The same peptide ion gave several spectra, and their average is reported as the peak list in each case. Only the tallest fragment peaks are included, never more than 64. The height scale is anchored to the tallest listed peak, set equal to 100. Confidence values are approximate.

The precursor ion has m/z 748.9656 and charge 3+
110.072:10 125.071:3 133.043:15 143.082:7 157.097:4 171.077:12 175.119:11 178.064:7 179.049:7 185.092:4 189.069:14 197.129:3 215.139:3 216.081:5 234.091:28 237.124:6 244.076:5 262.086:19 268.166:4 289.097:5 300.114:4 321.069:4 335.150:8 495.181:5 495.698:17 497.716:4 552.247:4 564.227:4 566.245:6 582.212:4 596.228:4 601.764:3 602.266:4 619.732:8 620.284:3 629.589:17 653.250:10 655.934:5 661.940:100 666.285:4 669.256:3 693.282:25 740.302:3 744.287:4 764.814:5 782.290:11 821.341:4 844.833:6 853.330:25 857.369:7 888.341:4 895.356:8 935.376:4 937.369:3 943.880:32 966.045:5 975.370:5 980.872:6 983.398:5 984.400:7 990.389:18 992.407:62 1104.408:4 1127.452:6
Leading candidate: C[Carbamidomethyl]TPPTC[Carbamidomethyl]C[Carbamidomethyl]QLHHAEASC[Carbamidomethyl]C[Carbamidomethyl]R (confidence 99%)
Mods: carbamidomethylation on C1, carbamidomethylation on C6, carbamidomethylation on C7, carbamidomethylation on C16 and carbamidomethylation on C17
Share of listed intensity explained: 69%
Bond coverage: 14 of 17
Protein match: Keratin-associated protein 1-3 (KRTAP1-3, Q8IUG1)
Location: 128-145
Order taken from the database: C1-T2, C7-L9
Peaks accounted for: y1 = 175.119 | y2 = 335.150 | y3 = 495.181 | y4 = 582.212 | y5 = 653.250 | y6 = 782.290 | y7 = 853.330 | y8 = 990.389 | y8²⁺ = 495.698 | y9 = 1127.452 | y9²⁺ = 564.227 | y12²⁺ = 764.814 | y13²⁺ = 844.833 | y14²⁺ = 895.356 | y15²⁺ = 943.880 | y15³⁺ = 629.589 | y16²⁺ = 992.407 | y16³⁺ = 661.940 | b2 = 262.086 | y15-NH3²⁺ = 935.376 | y16-H2O²⁺ = 983.398 | b2-H2O = 244.076 | a1 = 133.043 | a2 = 234.091 | internal C[Carbamidomethyl]Q = 289.097 | internal C[Carbamidomethyl]C[Carbamidomethyl] = 321.069 | internal PPTC[Carbamidomethyl]C[Carbamidomethyl]Q = 744.287 | H immonium = 110.072

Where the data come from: Organism: Homo sapiens. Which fragmentation method? HCD.